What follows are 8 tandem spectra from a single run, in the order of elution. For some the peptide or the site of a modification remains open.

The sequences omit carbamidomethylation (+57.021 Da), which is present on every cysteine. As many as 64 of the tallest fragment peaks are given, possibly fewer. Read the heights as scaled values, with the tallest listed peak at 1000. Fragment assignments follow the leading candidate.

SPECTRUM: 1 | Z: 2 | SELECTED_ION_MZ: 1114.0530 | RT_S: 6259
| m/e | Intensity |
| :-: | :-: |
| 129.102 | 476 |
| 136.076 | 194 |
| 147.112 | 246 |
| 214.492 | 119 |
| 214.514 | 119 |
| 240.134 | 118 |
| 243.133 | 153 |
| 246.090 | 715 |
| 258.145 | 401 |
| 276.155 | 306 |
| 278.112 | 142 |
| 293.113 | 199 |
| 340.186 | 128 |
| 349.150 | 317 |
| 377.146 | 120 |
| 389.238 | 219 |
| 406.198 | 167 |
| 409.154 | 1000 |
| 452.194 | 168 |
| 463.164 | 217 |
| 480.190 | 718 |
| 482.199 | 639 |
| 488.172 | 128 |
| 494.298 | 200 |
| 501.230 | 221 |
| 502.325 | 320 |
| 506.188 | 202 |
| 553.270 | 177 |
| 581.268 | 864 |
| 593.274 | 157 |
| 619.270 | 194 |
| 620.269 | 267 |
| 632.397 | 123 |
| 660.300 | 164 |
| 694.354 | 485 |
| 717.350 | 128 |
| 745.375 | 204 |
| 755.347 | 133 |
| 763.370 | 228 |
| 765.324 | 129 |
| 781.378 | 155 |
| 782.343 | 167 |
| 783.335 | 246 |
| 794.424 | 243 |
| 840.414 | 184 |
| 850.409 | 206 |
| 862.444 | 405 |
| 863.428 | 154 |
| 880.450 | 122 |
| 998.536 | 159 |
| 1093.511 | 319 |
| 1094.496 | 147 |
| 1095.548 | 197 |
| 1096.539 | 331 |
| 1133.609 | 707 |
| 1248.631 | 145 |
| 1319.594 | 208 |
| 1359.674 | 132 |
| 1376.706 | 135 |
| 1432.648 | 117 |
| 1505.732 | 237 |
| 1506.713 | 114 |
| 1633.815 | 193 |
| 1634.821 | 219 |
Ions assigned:
147.11: y1 +K
276.16: y2 +E
389.24: y3 +I
502.33: y4 +L
794.42: y6 +YE
1133.61: y9 +PEI
1248.63: y10 +D
1376.71: y11 +Q
1505.73: y12 +E
1633.82: y13 +K
246.09: b2 +MN
409.15: b3 +Y
480.19: b4 +A
593.27: b5 +I
850.41: b7 +KE
1093.51: b9 +QD
1319.59: b11 +PE
660.30: b11²⁺
129.10: y1-H2O
258.15: y2-H2O
1359.67: y11-NH3
463.16: b4-NH3
452.19: a4
243.13: int. EI
278.11: int. NY
293.11: int. YE
340.19: int. PEI
349.15: int. NYA
406.20: int. EIY
501.23: int. KEQD
745.38: int. PEIYEL
136.08: imm(Y)
1634.82: y13 13C
Plausible peptides:
* MNYAIKEQDPEIYELIEK with an M+1 precursor - 99%
Calculated monoisotopic mass: 2225.0926 Da
Explained intensity: 58%
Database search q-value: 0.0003

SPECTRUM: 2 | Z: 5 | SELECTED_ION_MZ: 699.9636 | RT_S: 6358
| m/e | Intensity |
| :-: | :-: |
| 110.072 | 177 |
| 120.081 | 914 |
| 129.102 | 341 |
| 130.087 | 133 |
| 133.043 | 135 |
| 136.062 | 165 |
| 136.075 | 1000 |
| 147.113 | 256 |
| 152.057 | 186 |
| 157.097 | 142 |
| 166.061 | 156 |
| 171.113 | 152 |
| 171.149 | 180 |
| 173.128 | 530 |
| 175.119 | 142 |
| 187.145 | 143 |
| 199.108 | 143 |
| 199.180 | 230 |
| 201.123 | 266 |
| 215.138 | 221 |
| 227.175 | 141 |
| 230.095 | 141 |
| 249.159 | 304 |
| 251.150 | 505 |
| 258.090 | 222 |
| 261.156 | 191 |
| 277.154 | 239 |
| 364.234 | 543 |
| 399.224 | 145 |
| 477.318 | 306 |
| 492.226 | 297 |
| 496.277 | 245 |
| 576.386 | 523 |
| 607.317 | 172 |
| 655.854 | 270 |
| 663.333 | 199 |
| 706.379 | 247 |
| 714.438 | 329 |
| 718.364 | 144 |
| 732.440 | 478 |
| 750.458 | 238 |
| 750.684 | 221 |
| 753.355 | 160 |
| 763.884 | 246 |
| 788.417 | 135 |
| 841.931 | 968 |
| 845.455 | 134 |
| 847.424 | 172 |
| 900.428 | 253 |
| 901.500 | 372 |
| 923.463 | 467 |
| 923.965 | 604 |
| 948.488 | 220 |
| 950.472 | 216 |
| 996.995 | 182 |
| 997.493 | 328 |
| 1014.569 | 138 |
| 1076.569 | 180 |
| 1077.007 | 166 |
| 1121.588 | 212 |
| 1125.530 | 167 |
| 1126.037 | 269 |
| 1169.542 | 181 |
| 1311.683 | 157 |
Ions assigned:
147.11: y1 +K
261.16: y2 +N
492.23: y4 +CA
847.42: y7 +ELI
948.49: y8 +T
1076.57: y9 +K
607.32: y10²⁺ +H
655.85: y11²⁺ +P
706.38: y12²⁺ +T
763.88: y13²⁺ +D
841.93: y15²⁺ +GV
923.46: y16²⁺ +Y
997.00: y17²⁺ +F
1077.01: y18²⁺ +C
1125.53: y19²⁺ +P
750.68: y19³⁺
251.15: b2 +IH
364.23: b3 +L
477.32: b4 +L
576.39: b5 +V
750.46: b7 +SS
129.10: y1-H2O
130.09: y1-NH3
732.44: b7-H2O
157.10: int. GV
171.11: int. PT-CO
173.13: int. IS-CO
187.15: int. TI-CO
199.11: int. PT
199.18: int. LL-CO
201.12: int. IS
215.14: int. TI
227.18: int. LL
230.10: int. PC-CO
258.09: int. PC
399.22: int. PTIS
496.28: int. PPTIS
110.07: imm(H)
120.08: imm(F)
133.04: imm(C(cam))
136.08: imm(Y)
923.97: y16²⁺ 13C
997.49: y17²⁺ 13C
1126.04: y19²⁺ 13C
Plausible peptides:
* IHLLVSSPPTISPCFYGVDTPHKTELICANK with an M+1 precursor - 99%
Calculated monoisotopic mass: 3493.7738 Da
Explained intensity: 77%
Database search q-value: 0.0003

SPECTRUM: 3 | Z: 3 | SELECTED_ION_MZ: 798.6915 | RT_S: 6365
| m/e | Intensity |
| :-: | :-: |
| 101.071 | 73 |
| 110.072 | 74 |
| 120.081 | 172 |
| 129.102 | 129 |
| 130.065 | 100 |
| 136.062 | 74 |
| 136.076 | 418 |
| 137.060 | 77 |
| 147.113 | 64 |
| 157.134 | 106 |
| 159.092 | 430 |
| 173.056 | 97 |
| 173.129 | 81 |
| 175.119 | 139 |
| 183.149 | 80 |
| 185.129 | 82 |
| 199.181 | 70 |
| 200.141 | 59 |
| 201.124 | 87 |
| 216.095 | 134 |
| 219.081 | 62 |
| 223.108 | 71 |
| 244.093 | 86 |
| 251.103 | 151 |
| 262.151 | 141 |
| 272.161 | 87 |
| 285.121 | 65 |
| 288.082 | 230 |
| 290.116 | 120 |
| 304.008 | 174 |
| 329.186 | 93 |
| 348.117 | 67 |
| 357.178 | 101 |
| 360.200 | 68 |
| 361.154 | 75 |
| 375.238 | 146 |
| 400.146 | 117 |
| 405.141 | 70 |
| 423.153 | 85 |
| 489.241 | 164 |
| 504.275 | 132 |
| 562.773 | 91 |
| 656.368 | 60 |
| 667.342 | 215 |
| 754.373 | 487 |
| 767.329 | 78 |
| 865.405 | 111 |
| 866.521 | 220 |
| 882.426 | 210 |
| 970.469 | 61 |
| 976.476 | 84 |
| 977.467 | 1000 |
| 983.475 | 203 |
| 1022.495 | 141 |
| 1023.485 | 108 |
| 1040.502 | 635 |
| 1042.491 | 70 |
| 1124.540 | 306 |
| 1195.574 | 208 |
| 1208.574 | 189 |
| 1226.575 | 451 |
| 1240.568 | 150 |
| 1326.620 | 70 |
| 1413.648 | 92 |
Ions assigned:
175.12: y1 +R
262.15: y2 +S
375.24: y3 +I
504.28: y4 +E
667.34: y5 +Y
754.37: y6 +S
882.43: y7 +Q
983.48: y8 +T
1040.50: y9 +G
1226.58: y10 +W
173.06: b2 +GD
288.08: b3 +D
865.41: y7-NH3
1022.50: y9-H2O
1023.49: y9-NH3
1208.57: y10-H2O
173.13: int. SL-CO
201.12: int. SL
223.11: int. YS-CO
251.10: int. YS
101.07: imm(Q)
136.08: imm(Y)
159.09: imm(W)
Plausible peptides:
* GDDYSLDSQSVWGTQSYEISR with an M+1 precursor - 99%
Calculated monoisotopic mass: 2392.0455 Da
Explained intensity: 49%
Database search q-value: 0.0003

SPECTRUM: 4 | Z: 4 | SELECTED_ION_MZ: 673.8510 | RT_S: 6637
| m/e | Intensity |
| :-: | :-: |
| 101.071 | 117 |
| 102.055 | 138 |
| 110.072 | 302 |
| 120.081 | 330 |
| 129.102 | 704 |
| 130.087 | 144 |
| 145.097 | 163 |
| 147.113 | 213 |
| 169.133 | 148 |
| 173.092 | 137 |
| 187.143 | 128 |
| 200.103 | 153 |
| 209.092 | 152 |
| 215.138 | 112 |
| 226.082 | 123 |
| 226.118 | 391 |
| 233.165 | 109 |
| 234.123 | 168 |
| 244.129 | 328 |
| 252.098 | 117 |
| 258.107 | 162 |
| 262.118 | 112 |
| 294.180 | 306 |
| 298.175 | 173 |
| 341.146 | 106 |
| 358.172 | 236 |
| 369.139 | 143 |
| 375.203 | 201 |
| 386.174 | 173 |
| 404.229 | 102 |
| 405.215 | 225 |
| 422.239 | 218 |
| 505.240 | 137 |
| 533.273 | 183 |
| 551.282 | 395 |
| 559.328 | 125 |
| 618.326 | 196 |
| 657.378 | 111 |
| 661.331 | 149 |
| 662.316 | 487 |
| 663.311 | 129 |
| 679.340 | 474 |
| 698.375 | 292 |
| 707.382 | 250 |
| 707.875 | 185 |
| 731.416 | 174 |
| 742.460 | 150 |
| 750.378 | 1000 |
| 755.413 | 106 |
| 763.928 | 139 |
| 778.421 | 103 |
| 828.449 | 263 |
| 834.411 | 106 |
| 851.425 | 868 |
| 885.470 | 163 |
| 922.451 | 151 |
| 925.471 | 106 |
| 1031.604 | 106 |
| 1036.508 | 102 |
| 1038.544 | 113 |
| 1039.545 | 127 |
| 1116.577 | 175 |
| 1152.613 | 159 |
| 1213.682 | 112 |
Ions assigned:
147.11: y1 +K
294.18: y2 +F
422.24: y3 +Q
551.28: y4 +E
679.34: y5 +Q
750.38: y6 +A
851.43: y7 +T
922.45: y8 +A
1036.51: y9 +N
244.13: b2 +DK
358.17: b3 +N
505.24: b4 +F
618.33: b5 +L
731.42: b6 +I
1116.58: b9 +TFH
405.22: b10³⁺ +P
707.38: b12²⁺ +VT
763.93: b13²⁺ +L
828.45: b14²⁺ +E
885.47: b15²⁺ +N
129.10: y1-H2O
130.09: y1-NH3
404.23: y3-H2O
533.27: y4-H2O
661.33: y5-H2O
662.32: y5-NH3
834.41: y7-NH3
226.12: b2-H2O
341.15: b3-NH3
698.38: b12-H2O²⁺
755.41: b13-NH3²⁺
145.10: int. AT-CO
173.09: int. AT
187.14: int. IT-CO
200.10: int. AQ
215.14: int. IT
234.12: int. NF-CO
258.11: int. QE
262.12: int. NF
298.18: int. PVT
375.20: int. NFL
101.07: imm(Q)
102.06: imm(E)
110.07: imm(H)
120.08: imm(F)
Plausible peptides:
* DKNFLITFHPVTLENATAQEQFK with an M+1 precursor - 99%
Calculated monoisotopic mass: 2690.3704 Da
Explained intensity: 82%
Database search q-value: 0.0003

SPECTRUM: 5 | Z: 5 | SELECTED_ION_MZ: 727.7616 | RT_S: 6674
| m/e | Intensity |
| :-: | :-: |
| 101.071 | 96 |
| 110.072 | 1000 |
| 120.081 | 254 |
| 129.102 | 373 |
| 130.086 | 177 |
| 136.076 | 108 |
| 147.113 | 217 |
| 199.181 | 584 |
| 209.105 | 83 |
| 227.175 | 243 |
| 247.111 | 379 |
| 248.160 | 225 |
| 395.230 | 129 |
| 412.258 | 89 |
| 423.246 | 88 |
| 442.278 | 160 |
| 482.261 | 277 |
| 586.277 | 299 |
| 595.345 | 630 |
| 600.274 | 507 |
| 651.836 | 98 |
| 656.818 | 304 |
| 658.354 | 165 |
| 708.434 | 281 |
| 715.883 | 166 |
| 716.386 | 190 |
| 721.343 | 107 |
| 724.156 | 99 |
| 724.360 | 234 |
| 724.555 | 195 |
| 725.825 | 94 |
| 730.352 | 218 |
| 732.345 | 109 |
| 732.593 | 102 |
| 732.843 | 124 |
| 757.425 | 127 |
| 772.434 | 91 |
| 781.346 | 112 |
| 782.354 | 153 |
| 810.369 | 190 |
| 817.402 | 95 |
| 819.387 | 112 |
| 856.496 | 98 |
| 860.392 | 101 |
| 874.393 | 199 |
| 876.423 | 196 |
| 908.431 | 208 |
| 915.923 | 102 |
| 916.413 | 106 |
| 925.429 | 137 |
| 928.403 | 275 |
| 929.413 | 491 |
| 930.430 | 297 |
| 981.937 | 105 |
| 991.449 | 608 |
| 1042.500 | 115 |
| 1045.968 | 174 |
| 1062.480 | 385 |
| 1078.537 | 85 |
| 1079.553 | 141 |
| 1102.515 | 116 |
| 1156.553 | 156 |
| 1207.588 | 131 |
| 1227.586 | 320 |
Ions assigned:
147.11: y1 +K
248.16: y2 +T
395.23: y3 +F
482.26: y4 +S
595.35: y5 +I
708.43: y6 +I
423.25: y7²⁺ +H
651.84: y11²⁺
715.88: y12²⁺ +K
772.43: y13²⁺ +I
876.42: b7
991.45: b8 +D
1062.48: b9 +A
600.27: b10²⁺ +H
656.82: b11²⁺ +I
730.35: b12²⁺ +F
810.37: b13²⁺ +C
874.39: b14²⁺ +Q
981.94: b16²⁺ +TN
1045.97: b17²⁺ +Q
1102.52: b18²⁺ +I
930.43: b23³⁺
129.10: y1-H2O
130.09: y1-NH3
120.08: b2-NH3²⁺
721.34: b12-H2O²⁺
915.92: b15-H2O²⁺
916.41: b15-NH3²⁺
724.16: precursor-NH3⁵⁺
199.18: int. II-CO
209.11: int. AH
227.18: int. II
101.07: imm(Q)
110.07: imm(H)
716.39: y12²⁺ 13C
724.36: precursor-NH3⁵⁺ 13C
724.56: precursor-NH3⁵⁺ 13C2
Plausible peptides:
* VREFTQDDAHIFCQTNQIKDEVNHIISFTK with an M+1 precursor - 99%
Calculated monoisotopic mass: 3632.7682 Da
Explained intensity: 68%
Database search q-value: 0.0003

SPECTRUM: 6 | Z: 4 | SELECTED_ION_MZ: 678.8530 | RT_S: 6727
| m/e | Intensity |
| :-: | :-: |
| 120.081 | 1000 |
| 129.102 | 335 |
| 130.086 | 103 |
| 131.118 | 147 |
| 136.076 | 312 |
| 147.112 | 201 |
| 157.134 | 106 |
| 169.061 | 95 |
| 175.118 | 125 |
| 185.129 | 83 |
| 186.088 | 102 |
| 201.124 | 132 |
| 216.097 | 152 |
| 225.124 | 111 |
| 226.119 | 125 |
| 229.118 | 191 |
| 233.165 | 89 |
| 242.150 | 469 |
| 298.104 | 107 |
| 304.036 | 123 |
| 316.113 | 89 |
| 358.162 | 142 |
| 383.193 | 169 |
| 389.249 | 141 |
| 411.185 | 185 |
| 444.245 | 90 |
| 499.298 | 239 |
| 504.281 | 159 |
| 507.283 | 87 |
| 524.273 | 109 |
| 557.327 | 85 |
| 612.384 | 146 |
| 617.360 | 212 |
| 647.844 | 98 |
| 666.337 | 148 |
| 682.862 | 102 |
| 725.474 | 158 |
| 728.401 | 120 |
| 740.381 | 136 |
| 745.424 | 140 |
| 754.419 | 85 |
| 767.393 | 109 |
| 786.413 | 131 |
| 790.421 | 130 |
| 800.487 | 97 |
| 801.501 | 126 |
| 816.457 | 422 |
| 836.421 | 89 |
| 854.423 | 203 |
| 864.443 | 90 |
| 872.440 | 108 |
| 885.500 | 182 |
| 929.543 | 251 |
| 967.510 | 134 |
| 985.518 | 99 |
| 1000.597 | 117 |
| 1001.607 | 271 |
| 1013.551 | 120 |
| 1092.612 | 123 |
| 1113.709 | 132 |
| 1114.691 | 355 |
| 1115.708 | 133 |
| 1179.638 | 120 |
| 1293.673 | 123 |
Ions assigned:
147.11: y1 +K
389.25: y3 +NK
504.28: y4 +D
617.36: y5 +L
745.42: y6 +Q
816.46: y7 +A
929.54: y8 +L
1092.61: y9 +Y
1179.64: y10 +S
1293.67: y11 +N
682.86: y12²⁺ +A
790.42: y14²⁺ +TN
316.11: b3 +EGE
872.44: b8
985.52: b9 +L
129.10: y1-H2O
130.09: y1-NH3
728.40: y6-NH3
169.06: b2-H2O
298.10: b3-H2O
411.19: b4-H2O
524.27: b5-H2O
767.39: b7-H2O
854.42: b8-H2O
967.51: b9-H2O
157.13: int. LA-CO
185.13: int. LA
186.09: int. NA
201.12: int. SL
216.10: int. TN
229.12: int. LD
242.15: int. QL
444.25: int. LKDS
120.08: imm(F)
136.08: imm(Y)
Plausible peptides:
* EGEILKDSLFTNANSYLAQLDNKK with an M+1 precursor - 90%
* EGEILKDSLFTN[Deamidated]ANSYLAQLDNKK - 10%
A deamidated peptide is hard to tell from a heavier isotope of the unmodified one.
Calculated monoisotopic mass: 2710.3814 Da
Explained intensity: 62%
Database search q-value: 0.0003

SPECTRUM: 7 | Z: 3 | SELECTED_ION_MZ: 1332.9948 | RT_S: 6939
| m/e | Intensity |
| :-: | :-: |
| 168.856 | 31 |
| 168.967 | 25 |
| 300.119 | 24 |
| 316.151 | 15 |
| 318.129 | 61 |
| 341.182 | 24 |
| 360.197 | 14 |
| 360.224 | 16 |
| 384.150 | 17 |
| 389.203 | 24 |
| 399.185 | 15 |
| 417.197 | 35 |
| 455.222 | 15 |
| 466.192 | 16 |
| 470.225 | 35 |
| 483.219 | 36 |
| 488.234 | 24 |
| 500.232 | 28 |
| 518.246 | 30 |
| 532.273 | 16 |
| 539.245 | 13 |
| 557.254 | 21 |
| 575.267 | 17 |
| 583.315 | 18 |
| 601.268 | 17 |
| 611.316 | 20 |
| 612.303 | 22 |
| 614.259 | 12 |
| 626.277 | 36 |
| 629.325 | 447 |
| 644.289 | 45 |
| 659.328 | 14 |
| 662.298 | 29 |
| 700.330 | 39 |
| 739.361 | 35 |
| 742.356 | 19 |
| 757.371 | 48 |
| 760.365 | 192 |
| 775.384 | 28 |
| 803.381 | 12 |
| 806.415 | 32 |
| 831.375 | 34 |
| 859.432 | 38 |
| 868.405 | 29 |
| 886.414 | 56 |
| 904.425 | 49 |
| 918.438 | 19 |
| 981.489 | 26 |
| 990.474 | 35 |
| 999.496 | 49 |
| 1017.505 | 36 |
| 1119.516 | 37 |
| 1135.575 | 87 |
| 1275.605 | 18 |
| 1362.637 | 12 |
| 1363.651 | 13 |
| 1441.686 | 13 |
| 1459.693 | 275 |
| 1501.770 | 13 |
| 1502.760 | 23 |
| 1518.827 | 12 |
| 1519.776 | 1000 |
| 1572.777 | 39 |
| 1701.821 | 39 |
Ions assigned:
1518.83: b15
999.50: b19²⁺
1501.77: b15-NH3
990.47: b19-H2O²⁺
1502.76: b15-NH3 13C
Plausible peptides:
* VETGKLLDASTFKAGM[Oxidation]TACVCVLGVAWLGN[Deamidated]TFVDGYK with an M+1 precursor - 40%
* IDVFRSGGHGGQSVNTTDSAVRITHIPTGISVSMQDEK - 5%

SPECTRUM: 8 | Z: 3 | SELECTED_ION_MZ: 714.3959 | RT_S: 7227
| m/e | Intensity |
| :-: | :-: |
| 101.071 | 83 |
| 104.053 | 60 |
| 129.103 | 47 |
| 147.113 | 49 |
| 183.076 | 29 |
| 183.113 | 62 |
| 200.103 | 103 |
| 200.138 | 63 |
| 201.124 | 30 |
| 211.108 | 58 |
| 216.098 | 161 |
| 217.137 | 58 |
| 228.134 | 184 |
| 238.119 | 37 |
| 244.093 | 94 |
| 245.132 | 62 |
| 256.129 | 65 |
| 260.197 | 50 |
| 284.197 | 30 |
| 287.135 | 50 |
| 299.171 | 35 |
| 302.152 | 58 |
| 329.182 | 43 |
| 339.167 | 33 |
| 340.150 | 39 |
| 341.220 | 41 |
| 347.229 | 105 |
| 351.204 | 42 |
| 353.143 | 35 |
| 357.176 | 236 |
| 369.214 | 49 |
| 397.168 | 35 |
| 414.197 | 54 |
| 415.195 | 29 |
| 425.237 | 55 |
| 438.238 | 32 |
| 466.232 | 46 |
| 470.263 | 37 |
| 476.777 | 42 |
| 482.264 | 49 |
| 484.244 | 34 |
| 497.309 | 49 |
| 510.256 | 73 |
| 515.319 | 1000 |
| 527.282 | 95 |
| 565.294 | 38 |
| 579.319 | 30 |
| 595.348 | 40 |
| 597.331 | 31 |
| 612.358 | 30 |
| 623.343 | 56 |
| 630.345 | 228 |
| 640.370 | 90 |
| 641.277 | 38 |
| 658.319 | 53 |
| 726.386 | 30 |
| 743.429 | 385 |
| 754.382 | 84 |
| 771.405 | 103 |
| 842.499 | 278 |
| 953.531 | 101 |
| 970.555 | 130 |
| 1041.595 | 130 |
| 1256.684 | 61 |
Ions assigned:
147.11: y1 +K
260.20: y2 +L
347.23: y3 +S
515.32: y5 +PA
630.35: y6 +D
743.43: y7 +I
842.50: y8 +V
970.56: y9 +Q
1041.60: y10 +A
1256.68: y12 +SQ
228.13: b2 +IN
357.18: b3 +E
470.26: b4 +L
527.28: b5 +G
640.37: b6 +L
771.41: b7 +M
129.10: y1-H2O
201.12: y4-NH3²⁺
497.31: y5-H2O
476.78: y9-H2O²⁺
211.11: b2-NH3
339.17: b3-H2O
340.15: b3-NH3
510.26: b5-NH3
623.34: b6-NH3
754.38: b7-NH3
200.14: a2
329.18: a3
200.10: int. QA
216.10: int. SQ
217.14: int. LM-CO
238.12: int. PAS-H2O
244.09: int. NE
245.13: int. LM
256.13: int. PAS
284.20: int. LGL
287.14: int. SQA
299.17: int. AQV
302.15: int. GLM
341.22: int. QVI
369.21: int. PASL
414.20: int. NELG
415.20: int. SQAQ
425.24: int. VIDP
101.07: imm(Q)
104.05: imm(M)
Plausible peptides:
* INELGLMLSQAQVIDPASLK with an M+1 precursor - 99%
Calculated monoisotopic mass: 2139.1609 Da
Explained intensity: 87%
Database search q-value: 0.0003

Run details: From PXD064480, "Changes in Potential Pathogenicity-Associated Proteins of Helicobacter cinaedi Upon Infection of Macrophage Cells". Sample: Helicobacter cinaedi CCUG 18818 = ATCC BAA-847. The sample: strain: ATCC BAA-847. The proteins underwent trypsin digestion. The mass spectrometer used for acquisition was Q Exactive HF.